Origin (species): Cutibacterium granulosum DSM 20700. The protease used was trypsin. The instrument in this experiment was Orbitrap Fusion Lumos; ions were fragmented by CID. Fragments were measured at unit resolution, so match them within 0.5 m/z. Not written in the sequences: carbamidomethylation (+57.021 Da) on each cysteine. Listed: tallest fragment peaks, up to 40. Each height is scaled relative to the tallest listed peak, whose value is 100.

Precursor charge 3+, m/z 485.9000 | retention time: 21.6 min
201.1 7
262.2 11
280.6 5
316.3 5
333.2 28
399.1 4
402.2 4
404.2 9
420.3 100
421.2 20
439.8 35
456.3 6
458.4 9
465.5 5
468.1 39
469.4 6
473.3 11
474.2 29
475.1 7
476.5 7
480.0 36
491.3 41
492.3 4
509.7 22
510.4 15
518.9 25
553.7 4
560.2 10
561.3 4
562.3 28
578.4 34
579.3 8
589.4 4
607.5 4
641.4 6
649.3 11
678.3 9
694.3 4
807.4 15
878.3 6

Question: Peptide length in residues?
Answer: A total of 14 residues.

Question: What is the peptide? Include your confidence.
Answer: {"SDRFTAEASASASR": "99%"}

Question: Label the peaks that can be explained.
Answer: 262.2 -> y2 +SR, 333.2 -> y3 +A, 420.3 -> y4 +S, 491.3 -> y5 +A, 578.4 -> y6 +S, 649.3 -> y7 +A, 678.3 -> b6, 807.4 -> b7 +E, 404.2 -> b7^2, 878.3 -> b8 +A, 439.8 -> b8^2, 518.9 -> b10^2 +SA, 562.3 -> b11^2 +S, 641.4 -> b13^2 +AS, 402.2 -> y4-H2O, 473.3 -> y5-H2O, 560.2 -> y6-H2O, 509.7 -> b10-H2O^2, 474.2 -> y5-NH3 or b9-H2O^2, 480.0 -> p-H2O^3, 421.2 -> y4 isotope, 492.3 -> y5 isotope

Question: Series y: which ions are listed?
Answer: y2, y3, y4, y5, y6 and y7.

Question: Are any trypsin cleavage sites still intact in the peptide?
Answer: The missed-cleavage count is 1, with no cut after R3.

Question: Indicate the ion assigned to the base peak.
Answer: The peak at m/z 420.3 comes from y4, that is, the last 4 residues (SASR), charge 1+.

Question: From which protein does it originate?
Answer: CTP synthase (pyrG, U1GHT5), residues 556 to 569.